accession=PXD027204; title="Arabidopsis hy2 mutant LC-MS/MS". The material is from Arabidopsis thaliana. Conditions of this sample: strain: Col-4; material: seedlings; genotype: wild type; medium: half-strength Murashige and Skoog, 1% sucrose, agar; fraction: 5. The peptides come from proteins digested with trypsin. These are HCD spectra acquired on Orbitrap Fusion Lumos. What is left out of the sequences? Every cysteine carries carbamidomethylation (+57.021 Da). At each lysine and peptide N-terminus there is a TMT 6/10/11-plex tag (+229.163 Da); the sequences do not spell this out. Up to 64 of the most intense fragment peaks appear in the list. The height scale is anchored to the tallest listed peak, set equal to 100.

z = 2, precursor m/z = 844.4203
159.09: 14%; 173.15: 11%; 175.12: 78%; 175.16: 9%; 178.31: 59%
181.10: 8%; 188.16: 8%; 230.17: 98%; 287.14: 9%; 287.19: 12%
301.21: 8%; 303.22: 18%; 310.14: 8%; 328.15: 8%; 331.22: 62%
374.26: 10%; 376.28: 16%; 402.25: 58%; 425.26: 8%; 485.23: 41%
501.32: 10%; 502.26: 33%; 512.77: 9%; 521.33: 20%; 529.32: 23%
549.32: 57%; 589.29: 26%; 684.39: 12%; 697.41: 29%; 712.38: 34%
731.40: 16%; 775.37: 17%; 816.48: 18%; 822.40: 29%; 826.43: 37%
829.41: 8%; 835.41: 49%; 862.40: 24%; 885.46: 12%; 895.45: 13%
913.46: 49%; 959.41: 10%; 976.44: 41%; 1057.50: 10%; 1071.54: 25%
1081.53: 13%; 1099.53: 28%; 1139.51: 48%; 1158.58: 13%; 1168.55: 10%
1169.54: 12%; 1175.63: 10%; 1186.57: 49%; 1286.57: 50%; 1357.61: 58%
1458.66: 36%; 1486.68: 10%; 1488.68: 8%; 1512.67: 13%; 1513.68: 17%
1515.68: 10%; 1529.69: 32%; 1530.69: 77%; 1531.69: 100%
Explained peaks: 230.17 is intact tag, 175.12 is y1, 331.22 is b1, 402.25 is b2, 1357.61 is y11, 549.32 is b3, 1286.57 is y10, 913.46 is b6, 1186.57 is b8, 835.41 is precursor-H2O²⁺, 1139.51 is y9, 976.44 is y8, 485.23 is y4-NH3, 826.43 is b5, 712.38 is b4, 502.26 is y4, 1099.53 is b7, 589.29 is y5, 1071.54 is a7, 862.40 is y7, 521.33 is a3, 303.22 is a1, 775.37 is y6, 159.09 is imm. W, 1158.58 is a8, 895.45 is b6-H2O, 1081.53 is b7-H2O, 684.39 is a4, 885.46 is a6, 1169.54 is b8-NH3, 374.26 is a2, 1168.55 is b8-H2O, 959.41 is y8-NH3, 287.14 is y2-NH3, 328.15 is int PTE, 310.14 is int PTE-H2O
Call: TAFYNSWSPTER
ID confidence: 99%
Modified residues: only the fixed ones; Molecular formula: C74[13C]4H111N18[15N]O23; Calculated monoisotopic mass: 1686.8205 Da; Bonds covered: 9 of 11; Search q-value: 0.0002